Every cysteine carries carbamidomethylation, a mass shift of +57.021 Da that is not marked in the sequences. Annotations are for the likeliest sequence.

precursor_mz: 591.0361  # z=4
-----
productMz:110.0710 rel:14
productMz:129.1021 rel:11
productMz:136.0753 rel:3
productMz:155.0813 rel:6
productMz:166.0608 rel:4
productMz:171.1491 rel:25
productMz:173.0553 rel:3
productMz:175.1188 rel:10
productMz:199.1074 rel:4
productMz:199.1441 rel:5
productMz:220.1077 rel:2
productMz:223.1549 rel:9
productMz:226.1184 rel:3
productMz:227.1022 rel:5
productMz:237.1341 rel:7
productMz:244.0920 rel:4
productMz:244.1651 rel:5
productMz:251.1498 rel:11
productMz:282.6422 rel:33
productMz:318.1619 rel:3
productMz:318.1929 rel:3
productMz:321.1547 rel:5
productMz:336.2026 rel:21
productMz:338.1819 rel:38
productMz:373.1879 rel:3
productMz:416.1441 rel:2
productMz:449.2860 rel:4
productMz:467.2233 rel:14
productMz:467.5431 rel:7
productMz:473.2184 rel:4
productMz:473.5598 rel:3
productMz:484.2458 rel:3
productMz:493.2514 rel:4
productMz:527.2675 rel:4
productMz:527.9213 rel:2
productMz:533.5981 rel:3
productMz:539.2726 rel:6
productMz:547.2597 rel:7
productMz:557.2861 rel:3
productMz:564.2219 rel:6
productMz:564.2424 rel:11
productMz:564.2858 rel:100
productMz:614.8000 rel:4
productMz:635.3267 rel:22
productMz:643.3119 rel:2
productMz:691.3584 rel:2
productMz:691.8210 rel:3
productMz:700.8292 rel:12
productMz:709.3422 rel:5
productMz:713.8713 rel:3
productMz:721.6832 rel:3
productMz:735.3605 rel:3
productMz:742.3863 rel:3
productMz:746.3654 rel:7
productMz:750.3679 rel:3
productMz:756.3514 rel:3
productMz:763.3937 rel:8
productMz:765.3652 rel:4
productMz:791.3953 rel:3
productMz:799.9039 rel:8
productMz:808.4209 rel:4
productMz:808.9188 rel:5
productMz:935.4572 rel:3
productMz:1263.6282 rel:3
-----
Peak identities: 175.12 y1 | 338.18 y2 | 467.22 y3 | 564.29 y4 | 282.64 y4++ | 318.16 y5++ | 199.14 b2 | 336.20 b3 | 449.29 b4 | 533.60 b14+++ | 321.15 y2-NH3 | 547.26 y4-NH3 | 373.19 y6-H2O++ | 318.19 b3-H2O | 171.15 a2 | 173.06 int(N[Deamidated]G) | 199.11 int(PE-CO) | 223.15 int(HL-CO) | 227.10 int(PE) | 237.13 int(VH) | 244.09 int(DQ) | 251.15 int(HL) | 416.14 int(DQDG) | 110.07 H immonium | 136.08 Y immonium
Likeliest peptide: VVHLYRN[Deamidated]GKDQDGDQAPEYR
P(correct): 0.70
Not ruled out: VVHLYRNGKDQ[Deamidated]DGDQAPEYR (0.15); VVHLYRNGKDQDGDQ[Deamidated]APEYR (0.10)
Taxon: Homo sapiens; Measured neutral mass: 2360.115 Da

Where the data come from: The sample under study is from Homo sapiens. Sample details: clinical group: histologically normal; time: adult; material: frontal cortex; extract: basic reversed-phase peptide fractionation; method: basic reversed-phase fractionation, LTQ Orbitrap Elite; fraction: 20. The sample was digested using trypsin. Ions fragmented via HCD.